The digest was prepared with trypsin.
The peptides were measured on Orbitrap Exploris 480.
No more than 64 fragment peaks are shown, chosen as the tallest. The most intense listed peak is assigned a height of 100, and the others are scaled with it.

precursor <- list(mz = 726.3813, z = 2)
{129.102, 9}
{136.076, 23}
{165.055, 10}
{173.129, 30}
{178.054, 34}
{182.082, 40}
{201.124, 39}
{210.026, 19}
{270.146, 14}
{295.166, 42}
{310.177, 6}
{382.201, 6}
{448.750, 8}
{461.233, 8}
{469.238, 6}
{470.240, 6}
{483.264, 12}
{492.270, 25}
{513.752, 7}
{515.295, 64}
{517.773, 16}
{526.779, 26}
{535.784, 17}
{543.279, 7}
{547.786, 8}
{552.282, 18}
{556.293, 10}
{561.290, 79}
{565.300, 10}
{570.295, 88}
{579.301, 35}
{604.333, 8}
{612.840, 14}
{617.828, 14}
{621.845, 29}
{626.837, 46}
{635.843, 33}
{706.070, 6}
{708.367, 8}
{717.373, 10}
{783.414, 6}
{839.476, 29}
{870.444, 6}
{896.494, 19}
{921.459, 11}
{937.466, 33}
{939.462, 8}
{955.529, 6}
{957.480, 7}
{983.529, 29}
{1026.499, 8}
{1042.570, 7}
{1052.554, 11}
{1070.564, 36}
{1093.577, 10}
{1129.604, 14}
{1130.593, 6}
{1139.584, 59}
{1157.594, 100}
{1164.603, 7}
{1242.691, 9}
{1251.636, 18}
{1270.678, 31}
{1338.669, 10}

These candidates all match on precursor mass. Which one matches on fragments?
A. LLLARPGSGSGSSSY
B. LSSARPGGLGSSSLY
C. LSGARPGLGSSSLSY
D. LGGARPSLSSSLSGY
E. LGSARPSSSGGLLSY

Answer: B (LSSARPGGLGSSSLY). Compare the matched b and y ions: 4 for A, 20 for B, 14 for C, 5 for D and 8 for E.

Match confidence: high, 99%
Peaks accounted for: 136.076 [imm Y]; 173.129 [a2]; 182.082 [y1]; 201.124 [b2]; 270.146 [b3-H2O]; 295.166 [y2]; 382.201 [y3]; 448.750 [b10++]; 469.238 [internal-PGGLGS]; 483.264 [b11-H2O++]; 492.270 [b11++]; 515.295 [b5]; 526.779 [b12-H2O++]; 535.784 [b12++]; 570.295 [b13-H2O++]; 579.301 [b13++]; 626.837 [b14-H2O++]; 635.843 [b14++]; 717.373 [p-H2O++]; 839.476 [b9]; 896.494 [b10]; 937.466 [y10]; 955.529 [a11]; 983.529 [b11]; 1042.570 [a12]; 1052.554 [b12-H2O]; 1070.564 [b12]; 1129.604 [a13]; 1139.584 [b13-H2O]; 1157.594 [b13]; 1164.603 [y12]; 1242.691 [a14]; 1251.636 [y13]; 1270.678 [b14]; 1338.669 [y14]